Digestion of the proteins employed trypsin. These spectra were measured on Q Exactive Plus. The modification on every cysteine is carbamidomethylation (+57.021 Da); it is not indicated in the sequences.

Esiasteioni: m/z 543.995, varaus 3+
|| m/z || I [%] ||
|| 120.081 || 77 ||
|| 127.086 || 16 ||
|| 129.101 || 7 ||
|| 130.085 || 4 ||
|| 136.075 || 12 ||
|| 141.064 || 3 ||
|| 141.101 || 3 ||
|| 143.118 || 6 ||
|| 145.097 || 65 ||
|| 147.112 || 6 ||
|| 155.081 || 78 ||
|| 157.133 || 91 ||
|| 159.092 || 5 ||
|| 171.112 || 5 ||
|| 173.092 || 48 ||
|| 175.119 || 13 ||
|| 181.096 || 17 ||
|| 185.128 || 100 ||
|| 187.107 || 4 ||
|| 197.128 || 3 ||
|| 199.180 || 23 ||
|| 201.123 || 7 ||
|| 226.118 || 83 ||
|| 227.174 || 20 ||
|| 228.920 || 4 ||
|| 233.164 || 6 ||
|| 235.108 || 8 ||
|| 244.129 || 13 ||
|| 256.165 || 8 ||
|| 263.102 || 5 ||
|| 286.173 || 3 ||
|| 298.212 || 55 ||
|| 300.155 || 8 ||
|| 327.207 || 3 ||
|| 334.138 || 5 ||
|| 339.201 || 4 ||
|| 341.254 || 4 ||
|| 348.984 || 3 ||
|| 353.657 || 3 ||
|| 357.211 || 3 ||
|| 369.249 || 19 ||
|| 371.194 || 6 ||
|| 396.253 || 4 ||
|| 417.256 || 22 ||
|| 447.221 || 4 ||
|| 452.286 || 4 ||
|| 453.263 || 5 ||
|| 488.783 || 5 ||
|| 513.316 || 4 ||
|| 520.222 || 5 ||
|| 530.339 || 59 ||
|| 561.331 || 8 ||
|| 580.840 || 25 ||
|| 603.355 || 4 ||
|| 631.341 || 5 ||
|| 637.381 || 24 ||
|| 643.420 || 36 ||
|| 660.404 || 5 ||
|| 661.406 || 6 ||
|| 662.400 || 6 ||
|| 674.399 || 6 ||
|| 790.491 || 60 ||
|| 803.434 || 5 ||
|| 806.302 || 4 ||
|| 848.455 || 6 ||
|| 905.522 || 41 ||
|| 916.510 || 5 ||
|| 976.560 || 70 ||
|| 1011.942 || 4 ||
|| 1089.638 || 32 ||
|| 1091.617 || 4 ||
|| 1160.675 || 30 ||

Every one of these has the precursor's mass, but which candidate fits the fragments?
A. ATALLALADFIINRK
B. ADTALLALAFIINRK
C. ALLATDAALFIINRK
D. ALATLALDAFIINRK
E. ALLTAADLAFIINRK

A, ATALLALADFIINRK.

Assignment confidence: very high
Fragment assignments:
internal AL 185.128
internal AL-CO 157.133
b3-H2O 226.118
b2-H2O 155.081
imm F 120.081
y8 976.560
a2 145.097
y6 790.491
y4 530.339
internal ALL 298.212
b2 173.092
y7 905.522
y5 643.420
y9 1089.638
y10 1160.675
y10²⁺ 580.840
y11²⁺ 637.381
internal LL-CO 199.180
y3 417.256
internal LL 227.174
internal ALLA 369.249
b3 244.129
internal LAD 300.155
internal ALA 256.165
internal DF-CO 235.108
y1-H2O 129.101
internal ALAD 371.194
y1 147.112
y8²⁺ 488.783
internal DF 263.102
internal ADF 334.138
y7²⁺ 453.263
y1-NH3 130.085
b4-H2O 339.201
y4-NH3 513.316
internal LADF 447.221
b5-H2O 452.286
internal TAL 286.173
b4 357.211